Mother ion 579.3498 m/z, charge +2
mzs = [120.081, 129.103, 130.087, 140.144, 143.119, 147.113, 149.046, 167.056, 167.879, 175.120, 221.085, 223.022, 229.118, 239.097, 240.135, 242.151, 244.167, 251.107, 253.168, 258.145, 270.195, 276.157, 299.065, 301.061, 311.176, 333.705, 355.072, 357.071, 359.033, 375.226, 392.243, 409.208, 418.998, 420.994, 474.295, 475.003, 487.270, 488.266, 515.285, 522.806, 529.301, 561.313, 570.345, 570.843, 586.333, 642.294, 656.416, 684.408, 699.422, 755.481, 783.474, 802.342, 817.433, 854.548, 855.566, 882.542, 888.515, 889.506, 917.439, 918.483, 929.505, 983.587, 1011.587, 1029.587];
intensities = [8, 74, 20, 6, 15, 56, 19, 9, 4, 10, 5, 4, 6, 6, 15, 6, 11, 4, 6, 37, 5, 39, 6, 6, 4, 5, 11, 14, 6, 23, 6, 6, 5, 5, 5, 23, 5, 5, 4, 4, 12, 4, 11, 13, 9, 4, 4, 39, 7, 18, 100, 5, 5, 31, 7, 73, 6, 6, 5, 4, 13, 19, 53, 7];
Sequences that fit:
  IRELTAVVQ(+0.98)K [0.99]
Mods: deamidation on Q9; Chemical formula: C51H92N14O16; Theoretical neutral mass: 1156.6816 Da; Error: +3.0 ppm; Bonds covered: 6 of 9; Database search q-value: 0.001; Taxon: Homo sapiens; Precursor neutral mass: 1156.685 Da
Fragment annotation: y1-H2O (129.103), y1-NH3 (130.087), y1 (147.113), int VQ(+0.98) (229.118), b2-NH3 (253.168), y2-H2O (258.145), b2 (270.195), y2 (276.157), b6-H2O++ (333.705), y3 (375.226), b7++ (392.243), y4 (474.295), y9++ (522.806), precursor-H2O++ (570.345), precursor-NH3++ (570.843), a6 (656.416), b6 (684.408), a7 (755.481), b7 (783.474), a8 (854.548), b8 (882.542), y8 (888.515), a9 (983.587), b9 (1011.587)

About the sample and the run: Source organism: Homo sapiens. The sample: strain: HEK293A; material: cell lysate immunoprecipitate; extract: S-protein agarose pull-down, SDS-PAGE gel slices, trypsin digest. The digest was prepared with trypsin. Fragment spectra were generated by HCD and measured on LTQ Orbitrap Elite.